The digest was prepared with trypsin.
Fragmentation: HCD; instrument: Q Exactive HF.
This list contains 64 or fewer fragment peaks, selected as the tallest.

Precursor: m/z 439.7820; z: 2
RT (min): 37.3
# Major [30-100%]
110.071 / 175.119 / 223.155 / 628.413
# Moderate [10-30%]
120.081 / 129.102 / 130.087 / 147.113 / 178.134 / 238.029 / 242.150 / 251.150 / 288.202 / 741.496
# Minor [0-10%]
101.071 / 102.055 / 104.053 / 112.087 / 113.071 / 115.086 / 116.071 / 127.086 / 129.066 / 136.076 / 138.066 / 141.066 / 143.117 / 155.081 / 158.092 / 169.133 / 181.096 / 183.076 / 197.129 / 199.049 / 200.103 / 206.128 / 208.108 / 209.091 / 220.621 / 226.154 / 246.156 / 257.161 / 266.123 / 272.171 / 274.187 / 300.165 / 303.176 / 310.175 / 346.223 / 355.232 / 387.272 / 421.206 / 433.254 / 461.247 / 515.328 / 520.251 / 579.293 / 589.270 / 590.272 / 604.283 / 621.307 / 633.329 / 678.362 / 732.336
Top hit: HILQIVR - firm, 99%
Elemental formula: C40H71N13O9 | Precursor mass error: -0.4 ppm | Intensity explained: 57% | Bond coverage: 6 of 6 | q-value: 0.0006 | Measured neutral mass: 877.549 Da | Order not fixed by the main ion series: none
Fragment ions: 110.071 is Imm-H, 628.413 is y(5), 223.155 is a(2), 175.119 is y(1), 741.496 is y(6), 251.150 is b(2), 242.150 is internal-LQ, 158.092 is y(1)-NH3, 515.328 is y(4), 101.071 is Imm-Q, 355.232 is internal-ILQ, 346.223 is b(3)-H2O, 112.087 is Imm-R-NH3, 257.161 is y(2)-NH3, 387.272 is y(3), 274.187 is y(2)